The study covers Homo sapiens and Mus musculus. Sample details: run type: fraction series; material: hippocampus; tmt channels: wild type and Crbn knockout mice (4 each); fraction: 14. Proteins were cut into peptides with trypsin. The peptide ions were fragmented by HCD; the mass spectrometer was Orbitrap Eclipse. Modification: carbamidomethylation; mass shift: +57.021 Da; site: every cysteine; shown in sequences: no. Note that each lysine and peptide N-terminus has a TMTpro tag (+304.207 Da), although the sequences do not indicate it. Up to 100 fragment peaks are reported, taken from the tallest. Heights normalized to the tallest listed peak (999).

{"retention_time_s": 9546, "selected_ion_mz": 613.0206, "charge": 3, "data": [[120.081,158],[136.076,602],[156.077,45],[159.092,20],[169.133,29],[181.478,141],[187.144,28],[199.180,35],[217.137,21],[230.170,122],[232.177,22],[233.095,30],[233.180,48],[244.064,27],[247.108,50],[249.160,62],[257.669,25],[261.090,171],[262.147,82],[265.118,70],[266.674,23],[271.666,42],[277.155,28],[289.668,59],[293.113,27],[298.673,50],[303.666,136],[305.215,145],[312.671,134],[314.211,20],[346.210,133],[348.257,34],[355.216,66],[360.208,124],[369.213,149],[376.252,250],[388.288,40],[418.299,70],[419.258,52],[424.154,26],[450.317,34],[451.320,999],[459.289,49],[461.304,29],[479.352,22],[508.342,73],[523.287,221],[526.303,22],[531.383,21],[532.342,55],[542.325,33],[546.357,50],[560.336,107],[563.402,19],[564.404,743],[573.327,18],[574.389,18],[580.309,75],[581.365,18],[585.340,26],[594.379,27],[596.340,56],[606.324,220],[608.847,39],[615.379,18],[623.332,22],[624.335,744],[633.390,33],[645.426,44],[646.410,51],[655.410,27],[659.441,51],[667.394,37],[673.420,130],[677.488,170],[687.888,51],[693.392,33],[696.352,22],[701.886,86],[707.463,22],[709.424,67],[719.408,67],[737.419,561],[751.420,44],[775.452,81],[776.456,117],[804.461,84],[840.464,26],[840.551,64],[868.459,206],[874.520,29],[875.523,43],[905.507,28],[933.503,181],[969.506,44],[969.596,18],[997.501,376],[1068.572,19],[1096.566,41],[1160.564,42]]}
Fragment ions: 451.320 [y1+], 564.404 [y2+], 677.488 [y3+], 840.551 [y4+], 969.596 [y5+], 376.252 [b1+], 523.287 [b2+], 624.335 [b3+], 737.419 [b4+], 868.459 [b5+], 997.501 [b6+], 1160.564 [b7+], 459.289 [b2-CH4SO+], 560.336 [b3-CH4SO+], 606.324 [b3-H2O+], 673.420 [b4-CH4SO+], 719.408 [b4-H2O+], 804.461 [b5-CH4SO+], 933.503 [b6-CH4SO+], 1096.566 [b7-CH4SO+], 348.257 [a1+], 596.340 [a3+], 709.424 [a4+], 840.464 [a5+], 969.506 [a6+], 233.095 [int. ME-CO], 249.160 [int. YL-CO], 261.090 [int. ME], 265.118 [int. EY-CO], 277.155 [int. YL], 293.113 [int. EY], 424.154 [int. MEY], 136.076 [imm. Y], 305.215 [tag ion]
Call: AM(ox)TLMEYLIK
How sure: 99%
PTMs: oxidation on M2
Mass error: +0.7 ppm